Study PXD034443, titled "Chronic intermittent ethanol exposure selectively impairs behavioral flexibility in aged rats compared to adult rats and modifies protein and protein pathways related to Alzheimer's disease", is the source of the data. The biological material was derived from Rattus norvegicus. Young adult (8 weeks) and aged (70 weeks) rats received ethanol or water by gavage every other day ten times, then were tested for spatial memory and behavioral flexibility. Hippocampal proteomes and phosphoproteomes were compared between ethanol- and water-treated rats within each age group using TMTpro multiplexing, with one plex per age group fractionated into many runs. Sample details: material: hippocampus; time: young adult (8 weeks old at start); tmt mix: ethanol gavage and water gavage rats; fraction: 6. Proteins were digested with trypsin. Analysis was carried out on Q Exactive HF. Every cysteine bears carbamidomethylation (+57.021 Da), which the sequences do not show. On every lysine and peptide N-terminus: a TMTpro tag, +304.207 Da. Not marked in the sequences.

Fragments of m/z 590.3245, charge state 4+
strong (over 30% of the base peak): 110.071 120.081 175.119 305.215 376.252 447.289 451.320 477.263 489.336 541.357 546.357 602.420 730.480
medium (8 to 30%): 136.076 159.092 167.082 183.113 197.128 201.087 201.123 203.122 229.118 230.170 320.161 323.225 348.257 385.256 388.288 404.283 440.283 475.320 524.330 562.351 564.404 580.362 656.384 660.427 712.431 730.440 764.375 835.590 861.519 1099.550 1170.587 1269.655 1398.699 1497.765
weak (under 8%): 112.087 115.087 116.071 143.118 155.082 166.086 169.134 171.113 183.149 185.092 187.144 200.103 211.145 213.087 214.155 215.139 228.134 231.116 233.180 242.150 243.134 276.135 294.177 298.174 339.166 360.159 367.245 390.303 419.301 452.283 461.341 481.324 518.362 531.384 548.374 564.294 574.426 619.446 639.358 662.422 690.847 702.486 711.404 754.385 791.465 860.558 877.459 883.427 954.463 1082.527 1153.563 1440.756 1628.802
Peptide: ALLQMVEVAGAAEDDPLRR (near certain)
PTMs: only the fixed ones
Formula: C95[13C]7H173N27[15N]2O32S
Mass error: -0.4 ppm
Matched intensity: 53%
Backbone bonds with an ion: 12 of 18
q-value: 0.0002
Measured neutral mass: 2357.269 Da
Order not shown by the fragments: G10-D14, P16-R18
Peak identities: {"b2": 489.336, "y4": 541.357, "b3": 602.420, "b4": 730.480, "b1": 376.252, "y1": 175.119, "cleaved tag": 305.215, "y12": 1269.655, "int. VE-CO": 201.123, "y11": 1170.587, "a1": 348.257, "int. VE": 229.118, "y4-NH3": 524.330, "y10": 1099.550, "b5": 861.519, "y13": 1398.699, "y5": 656.384, "y14": 1497.765, "int. AE": 201.087, "int. MV-CO": 203.122, "a2": 461.341, "int. PL-CO": 183.149, "int. DP-CO": 185.092, "int. MVE": 360.159, "y15": 1628.802, "y11-NH3": 1153.563, "int. AGA": 200.103, "int. MV": 231.116, "int. VA-CO": 143.118, "y8-NH3": 954.463, "int. LQ": 242.150, "a3": 574.426, "int. PLR": 367.245, "y13-H2O^2": 690.847, "int. VAG": 228.134, "int. LQ-CO": 214.155, "y7-NH3": 883.427, "int. VA": 171.113, "y5-NH3": 639.358, "y10-NH3": 1082.527, "R-NH3 immonium": 112.087, "a4": 702.486, "y6-NH3": 754.385, "int. PL": 211.145, "int. DP": 213.087}